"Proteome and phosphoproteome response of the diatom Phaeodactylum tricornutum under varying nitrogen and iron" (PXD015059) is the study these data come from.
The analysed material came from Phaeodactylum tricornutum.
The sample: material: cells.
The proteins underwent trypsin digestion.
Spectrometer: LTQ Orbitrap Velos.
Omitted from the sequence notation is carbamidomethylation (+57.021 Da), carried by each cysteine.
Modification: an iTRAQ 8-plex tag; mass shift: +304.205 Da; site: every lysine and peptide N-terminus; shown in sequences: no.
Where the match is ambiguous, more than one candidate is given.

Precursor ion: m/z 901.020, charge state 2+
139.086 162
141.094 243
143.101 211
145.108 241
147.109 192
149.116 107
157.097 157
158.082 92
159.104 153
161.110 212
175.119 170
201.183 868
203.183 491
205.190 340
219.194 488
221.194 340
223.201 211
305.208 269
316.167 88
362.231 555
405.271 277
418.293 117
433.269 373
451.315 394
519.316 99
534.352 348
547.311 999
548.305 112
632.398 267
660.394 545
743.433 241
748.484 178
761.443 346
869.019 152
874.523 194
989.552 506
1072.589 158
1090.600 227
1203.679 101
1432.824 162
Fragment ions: 451.315: y1 | 362.231: b1 | 433.269: b2 | 547.311: b3 | 660.394: b4 | 761.443: b5 | 874.523: b6 | 989.552: b7 | 1090.600: b8 | 1203.679: b9 | 534.352: y2-CH4SO | 748.484: y4-CH4SO | 743.433: b5-H2O | 1072.589: b8-H2O | 405.271: a2 | 519.316: a3 | 632.398: a4 | 869.019: p-CH4SO(2+) | 305.208: whole tag
Plausible peptides:
1) GANITLDTIM[Oxidation]K (prob. 99%)
Mods: oxidation on M10 | Share of listed intensity explained: 55% | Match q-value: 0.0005